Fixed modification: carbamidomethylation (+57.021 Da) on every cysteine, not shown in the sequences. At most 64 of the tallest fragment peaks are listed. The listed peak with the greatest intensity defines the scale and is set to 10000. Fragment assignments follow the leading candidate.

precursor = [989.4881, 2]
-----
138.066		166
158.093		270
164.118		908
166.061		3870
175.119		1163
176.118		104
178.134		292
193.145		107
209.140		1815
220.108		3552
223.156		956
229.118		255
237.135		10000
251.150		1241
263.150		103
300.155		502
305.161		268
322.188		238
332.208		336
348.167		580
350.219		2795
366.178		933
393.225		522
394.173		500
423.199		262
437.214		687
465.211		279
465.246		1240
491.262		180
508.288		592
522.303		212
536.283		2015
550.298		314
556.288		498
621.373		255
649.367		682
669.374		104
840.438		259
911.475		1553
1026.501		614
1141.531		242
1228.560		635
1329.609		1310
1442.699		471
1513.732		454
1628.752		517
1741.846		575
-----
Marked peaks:
y1 +R 175.12
y2 +F 322.19
y3 +A 393.23
y4 +Y 556.29
y5 +I 669.37
y7 +GN 840.44
y8 +A 911.48
y9 +D 1026.50
y10 +D 1141.53
y11 +S 1228.56
y12 +T 1329.61
y13 +I 1442.70
y14 +A 1513.73
y15 +D 1628.75
y16 +L 1741.85
b2 +VH 237.14
b3 +L 350.22
b4 +D 465.25
b5 +A 536.28
b6 +I 649.37
y1-NH3 158.09
y2-NH3 305.16
b3-H2O 332.21
a2 209.14
a5 508.29
a6 621.37
int. HL-CO 223.16
int. LD 229.12
int. HL 251.15
int. LDA 300.16
int. HLD 366.18
int. HLDA 437.21
Rank 1: VHLDAITSDDAGNIYAFR
Confidence: secure
Formula: C87H132N24O29
Monoisotopic mass: 1976.9592 Da
Precursor mass error: +1.2 ppm
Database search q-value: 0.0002
Observed mass: 1976.962 Da
Order not fixed by the main ion series: V1-H2, G12-N13

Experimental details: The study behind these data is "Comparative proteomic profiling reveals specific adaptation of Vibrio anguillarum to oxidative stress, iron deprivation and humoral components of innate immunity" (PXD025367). Experimental condition: organism: Vibrio anguillarum. Cleaved with trypsin. Acquired on Q Exactive with HCD.